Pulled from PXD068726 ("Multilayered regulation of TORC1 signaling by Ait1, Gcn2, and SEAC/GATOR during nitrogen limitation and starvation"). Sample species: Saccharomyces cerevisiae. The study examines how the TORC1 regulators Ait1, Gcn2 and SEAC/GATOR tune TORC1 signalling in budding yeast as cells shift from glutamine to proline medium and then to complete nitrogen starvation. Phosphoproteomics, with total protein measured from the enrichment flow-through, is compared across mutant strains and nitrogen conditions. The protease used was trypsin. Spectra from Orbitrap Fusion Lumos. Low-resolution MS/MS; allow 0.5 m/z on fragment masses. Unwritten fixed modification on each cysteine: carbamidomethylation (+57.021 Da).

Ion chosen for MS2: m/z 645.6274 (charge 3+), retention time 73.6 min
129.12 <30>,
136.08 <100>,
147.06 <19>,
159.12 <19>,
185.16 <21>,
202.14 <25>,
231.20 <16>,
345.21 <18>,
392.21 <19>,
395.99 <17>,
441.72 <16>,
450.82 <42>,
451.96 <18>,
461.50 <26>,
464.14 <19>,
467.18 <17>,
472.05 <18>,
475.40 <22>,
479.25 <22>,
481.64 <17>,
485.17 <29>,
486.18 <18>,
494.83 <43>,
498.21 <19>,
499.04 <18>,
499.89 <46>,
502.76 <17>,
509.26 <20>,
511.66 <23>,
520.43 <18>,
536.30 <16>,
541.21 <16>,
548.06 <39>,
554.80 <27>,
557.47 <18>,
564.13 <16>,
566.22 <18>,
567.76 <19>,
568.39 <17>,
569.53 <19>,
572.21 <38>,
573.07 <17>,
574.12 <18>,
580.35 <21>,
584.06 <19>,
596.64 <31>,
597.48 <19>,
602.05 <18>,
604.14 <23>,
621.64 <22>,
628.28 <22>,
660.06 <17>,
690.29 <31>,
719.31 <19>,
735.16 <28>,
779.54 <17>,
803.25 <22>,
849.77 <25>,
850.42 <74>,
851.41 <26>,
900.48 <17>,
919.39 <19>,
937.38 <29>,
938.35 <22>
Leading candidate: RVNDSYDSPLS[Phospho]GTASTGK
Confidence: favoured
Competing matches: RVNDSYDSPLSGT[Phospho]ASTGK (outside chance)
Source protein: Down-regulator of invasive growth 1 (DIG1, Q03063)
Residues: 265-282
Organism: Saccharomyces cerevisiae
Peak annotations (first sequence): a1 or y1-H2O (129.12) | immonium Y (136.08) | y1 (147.06) | y4 (392.21) | y10-H3PO4(2+) or y9(2+) (450.82) | b4-H2O (467.18) | b4 (485.17) | y10(2+) (499.89) | y6 (564.13) | b5 (572.21) | b5 iso1 (573.07) | y8-H3PO4 (690.29) | b6 (735.16) | b7 (850.42) | b7 iso1 (851.41) | y10-H3PO4 (900.48) | b8-H2O (919.39) | b8 (937.38) | b8 iso1 (938.35)